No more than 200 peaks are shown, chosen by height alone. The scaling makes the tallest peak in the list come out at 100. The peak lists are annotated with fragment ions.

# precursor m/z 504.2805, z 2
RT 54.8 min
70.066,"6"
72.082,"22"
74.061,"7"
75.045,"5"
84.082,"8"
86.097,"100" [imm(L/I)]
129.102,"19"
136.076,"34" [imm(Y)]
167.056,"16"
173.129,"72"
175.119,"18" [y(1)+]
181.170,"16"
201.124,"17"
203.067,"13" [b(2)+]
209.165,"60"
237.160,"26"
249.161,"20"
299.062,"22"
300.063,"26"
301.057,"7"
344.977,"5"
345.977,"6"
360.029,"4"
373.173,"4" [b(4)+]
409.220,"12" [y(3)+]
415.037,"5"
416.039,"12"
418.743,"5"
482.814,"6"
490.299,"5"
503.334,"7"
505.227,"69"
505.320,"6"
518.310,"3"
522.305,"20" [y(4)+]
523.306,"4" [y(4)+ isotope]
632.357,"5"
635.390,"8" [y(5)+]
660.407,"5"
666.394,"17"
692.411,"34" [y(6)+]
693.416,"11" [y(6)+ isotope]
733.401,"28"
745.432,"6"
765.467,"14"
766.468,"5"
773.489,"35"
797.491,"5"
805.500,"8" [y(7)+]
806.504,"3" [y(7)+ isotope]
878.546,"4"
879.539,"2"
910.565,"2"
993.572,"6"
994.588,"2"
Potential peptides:
* SDLGLIYAR - 99%
Modifications: none
Formula: C45H74N12O14
Theoretical neutral mass: 1006.5447 Da
Precursor mass error: +1.7 ppm
Matched intensity: 30%
Protein: Protein CINCH (PF3D7_0407800, Q9U0K8)
Position in protein: 1764-1772
Taxon: Plasmodium falciparum
Residues whose order the peaks leave open: S1-D2, Y7-A8
Looks chimeric with: TVTAM[+15.9949]DIVYSLKR (3+, m/z 504.94): 201.124 -> b(2)+, 503.334 -> y(4)+, 666.394 -> y(5)+, 765.467 -> y(6)+, 878.546 -> y(7)+, 993.572 -> y(8)+

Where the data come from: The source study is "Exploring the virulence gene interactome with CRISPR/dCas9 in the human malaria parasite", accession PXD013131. Material from Plasmodium falciparum 3D7 was analysed. The sample: strain: 3D7. The protease here was trypsin. How were the spectra acquired? On Q Exactive HF-X, using HCD.